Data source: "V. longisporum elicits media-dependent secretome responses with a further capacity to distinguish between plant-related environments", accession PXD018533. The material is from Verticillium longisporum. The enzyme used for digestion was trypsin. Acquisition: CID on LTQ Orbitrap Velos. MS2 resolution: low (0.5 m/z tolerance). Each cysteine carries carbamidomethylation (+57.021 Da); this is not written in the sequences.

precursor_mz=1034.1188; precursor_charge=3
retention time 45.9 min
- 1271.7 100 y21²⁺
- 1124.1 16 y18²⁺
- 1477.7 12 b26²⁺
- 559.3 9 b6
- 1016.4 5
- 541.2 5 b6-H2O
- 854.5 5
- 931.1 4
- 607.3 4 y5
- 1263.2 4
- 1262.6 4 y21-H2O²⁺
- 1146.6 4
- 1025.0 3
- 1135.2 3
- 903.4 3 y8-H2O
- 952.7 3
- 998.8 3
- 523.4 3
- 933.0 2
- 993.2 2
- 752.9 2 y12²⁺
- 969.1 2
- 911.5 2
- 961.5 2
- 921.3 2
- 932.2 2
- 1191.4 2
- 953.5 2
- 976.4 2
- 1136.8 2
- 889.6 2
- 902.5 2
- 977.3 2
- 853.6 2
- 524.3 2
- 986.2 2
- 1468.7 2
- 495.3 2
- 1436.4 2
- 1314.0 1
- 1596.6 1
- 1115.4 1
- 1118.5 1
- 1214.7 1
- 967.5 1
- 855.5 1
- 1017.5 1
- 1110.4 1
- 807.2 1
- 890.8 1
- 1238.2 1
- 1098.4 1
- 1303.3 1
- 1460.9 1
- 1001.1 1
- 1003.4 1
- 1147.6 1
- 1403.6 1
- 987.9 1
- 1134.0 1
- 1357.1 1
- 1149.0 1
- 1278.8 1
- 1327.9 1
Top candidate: VSSN[Deamidated]GLPPTPDQELCECM[Oxidation]FNSLSCNVK, likely
Precursor neutral mass: 3099.335 Da